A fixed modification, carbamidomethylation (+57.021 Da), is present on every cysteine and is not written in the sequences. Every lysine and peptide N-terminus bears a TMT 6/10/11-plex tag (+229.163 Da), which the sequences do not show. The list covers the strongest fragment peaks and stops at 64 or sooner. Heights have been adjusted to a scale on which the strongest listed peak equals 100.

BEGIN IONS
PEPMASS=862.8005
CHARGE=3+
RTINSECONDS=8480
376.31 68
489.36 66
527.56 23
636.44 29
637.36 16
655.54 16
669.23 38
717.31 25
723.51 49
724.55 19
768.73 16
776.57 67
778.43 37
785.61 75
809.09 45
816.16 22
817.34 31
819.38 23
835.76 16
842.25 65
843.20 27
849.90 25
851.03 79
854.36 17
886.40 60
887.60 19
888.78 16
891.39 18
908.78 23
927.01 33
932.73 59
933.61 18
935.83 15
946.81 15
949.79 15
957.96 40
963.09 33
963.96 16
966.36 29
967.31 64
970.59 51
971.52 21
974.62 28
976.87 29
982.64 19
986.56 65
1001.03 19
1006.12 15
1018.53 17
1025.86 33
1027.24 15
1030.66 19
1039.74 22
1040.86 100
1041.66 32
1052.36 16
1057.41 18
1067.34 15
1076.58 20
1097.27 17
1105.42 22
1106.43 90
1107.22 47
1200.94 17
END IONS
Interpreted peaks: 376.31 (y1); 489.36 (y2); 636.44 (y3); 723.51 (y4); 886.40 (y5); 809.09 (y12^2); 1030.66 (y16^2); 655.54 (b4); 970.59 (b7); 785.61 (b13^2); 851.03 (b14^2); 932.73 (b15^2); 1106.43 (b18^2); 776.57 (b13-H2O^2); 1097.27 (b18-H2O^2); 637.36 (y3 iso1); 724.55 (y4 iso1); 887.60 (y5 iso1); 971.52 (b7 iso1)
Proposed sequence: AILQLDSPESAQSMYSFLK
How sure: 99%
Chemical formula: C111[13C]8H190N24[15N]2O35S
Matched intensity: 41%
Protein's organism: Homo sapiens
Order not fixed by the main ion series: A1-L3, L5-S7, P8-S13

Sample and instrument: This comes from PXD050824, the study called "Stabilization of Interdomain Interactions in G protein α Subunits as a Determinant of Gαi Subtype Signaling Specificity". Derived from Homo sapiens. Protease: trypsin. Spectra from Orbitrap Fusion, fragmentation method CID. Fragment m/z values are accurate only to about 0.5.